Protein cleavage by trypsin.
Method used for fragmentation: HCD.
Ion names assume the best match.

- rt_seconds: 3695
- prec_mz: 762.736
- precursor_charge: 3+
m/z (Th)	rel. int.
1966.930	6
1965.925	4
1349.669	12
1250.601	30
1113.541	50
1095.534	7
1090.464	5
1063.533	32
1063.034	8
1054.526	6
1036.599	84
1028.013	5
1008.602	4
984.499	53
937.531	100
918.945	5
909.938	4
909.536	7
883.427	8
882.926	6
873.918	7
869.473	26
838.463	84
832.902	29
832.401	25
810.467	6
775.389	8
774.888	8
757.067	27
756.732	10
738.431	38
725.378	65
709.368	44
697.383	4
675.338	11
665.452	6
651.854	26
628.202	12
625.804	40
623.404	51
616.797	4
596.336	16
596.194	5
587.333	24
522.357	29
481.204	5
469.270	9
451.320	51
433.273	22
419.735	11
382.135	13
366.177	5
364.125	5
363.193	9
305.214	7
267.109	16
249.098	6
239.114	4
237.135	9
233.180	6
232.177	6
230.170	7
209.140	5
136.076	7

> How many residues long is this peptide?
A total of 14 residues.

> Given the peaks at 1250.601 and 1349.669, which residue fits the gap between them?
The gap equals 99.068 and corresponds to valine (V), which has a residue mass of 99.068.

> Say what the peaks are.
136.076 is imm Y, 209.140 is int. VH-CO, 237.135 is int. VH, 239.114 is int. HE-CO, 249.098 is int. HE-H2O, 267.109 is int. HE, 305.214 is cleaved tag, 364.125 is int. HED-H2O, 366.177 is int. VHE, 382.135 is int. HED, 433.273 is b1, 451.320 is y1, 481.204 is int. VHED, 522.357 is y2, 587.333 is b7(2+), 596.336 is b2, 616.797 is y8-H2O(2+), 623.404 is y3, 625.804 is y8(2+), 651.854 is b8(2+), 675.338 is y9(2+), 697.383 is a3, 709.368 is b9(2+), 725.378 is b3, 738.431 is y4, 756.732 is precursor-H2O(3+), 757.067 is precursor-NH3(3+), 774.888 is b10(2+), 775.389 is b10(2+)+i, 810.467 is a4, 832.401 is b11(2+), 832.902 is b11(2+)+i, 838.463 is b4, 869.473 is y5, 873.918 is b12-H2O(2+), 882.926 is b12(2+), 883.427 is b12(2+)+i, 909.536 is a5, 909.938 is b13-NH3(2+), 918.945 is y13-NH3(2+), 937.531 is b5, 984.499 is y6, 1008.602 is a6, 1036.599 is b6, 1095.534 is y7-H2O, 1113.541 is y7, 1250.601 is y8, 1349.669 is y9

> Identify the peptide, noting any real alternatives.
* (tmtpro)-QYELVVHEDMDTAK(tmtpro), probability 99%

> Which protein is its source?
NADPH--cytochrome P450 reductase (Por, P37040), residues 244 to 257.

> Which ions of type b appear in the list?
b1, b2, b3, b4, b5, b6, b7, b8, b9, b10, b11 and b12.